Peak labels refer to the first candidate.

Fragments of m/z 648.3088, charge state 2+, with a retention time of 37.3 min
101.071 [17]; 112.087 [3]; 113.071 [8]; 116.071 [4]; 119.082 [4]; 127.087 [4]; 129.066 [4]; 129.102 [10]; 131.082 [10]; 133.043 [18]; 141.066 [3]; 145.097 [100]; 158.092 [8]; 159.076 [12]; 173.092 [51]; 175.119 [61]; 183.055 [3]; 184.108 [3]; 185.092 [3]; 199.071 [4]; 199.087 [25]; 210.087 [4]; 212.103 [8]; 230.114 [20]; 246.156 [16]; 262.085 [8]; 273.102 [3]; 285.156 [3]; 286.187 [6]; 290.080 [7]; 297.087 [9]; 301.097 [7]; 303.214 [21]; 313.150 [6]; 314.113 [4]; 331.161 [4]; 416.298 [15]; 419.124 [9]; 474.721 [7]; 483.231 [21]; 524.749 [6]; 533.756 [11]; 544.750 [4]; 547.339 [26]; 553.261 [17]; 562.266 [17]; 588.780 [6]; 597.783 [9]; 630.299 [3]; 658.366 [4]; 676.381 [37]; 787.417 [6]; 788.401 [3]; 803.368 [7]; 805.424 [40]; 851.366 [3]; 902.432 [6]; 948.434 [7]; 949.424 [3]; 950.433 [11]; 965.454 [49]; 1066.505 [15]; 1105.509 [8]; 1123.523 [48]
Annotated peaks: 145.10 a2, 175.12 y1, 173.09 b2, 965.45 y7, 1123.52 y9, 805.42 y6, 676.38 y5, 547.34 y4, 303.21 y2, 483.23 y7++, 230.11 b3, 133.04 immonium C(cam), 101.07 internal AG-CO, 553.26 y9-H2O++, 562.27 y9++, 416.30 y3, 1066.51 y8, 159.08 internal GT, 533.76 y8++, 131.08 internal GT-CO, 419.12 internal C[Carbamidomethyl]EE, 597.78 y10++, 212.10 b3-H2O, 1105.51 y9-H2O, 158.09 y1-NH3, 262.09 internal TC[Carbamidomethyl], 948.43 y7-NH3, 290.08 internal C[Carbamidomethyl]E, 474.72 y7-NH3++, 286.19 y2-NH3, 787.42 y6-H2O, 524.75 y8-H2O++, 588.78 y10-H2O++, 313.15 b4-H2O, 658.37 y5-H2O, 331.16 b4, 129.07 internal AG, 141.07 internal GT-H2O, 788.40 y6-NH3, 112.09 immonium R-NH3
Proposed sequence: TAGTC[Carbamidomethyl]EEMIKR [50%]; or TAGTC[Carbamidomethyl]EEMLKR [50%]
The I/L forms fit the peaks equally well.
Neutral mass: 1294.603 Da

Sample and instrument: Biological source: Arabidopsis thaliana. Sample conditions: genotype: FER-GFP transgenic; treatment: FER-GFP pull-down. Digestion protease: trypsin. How were the spectra acquired? On Q Exactive Plus, using HCD.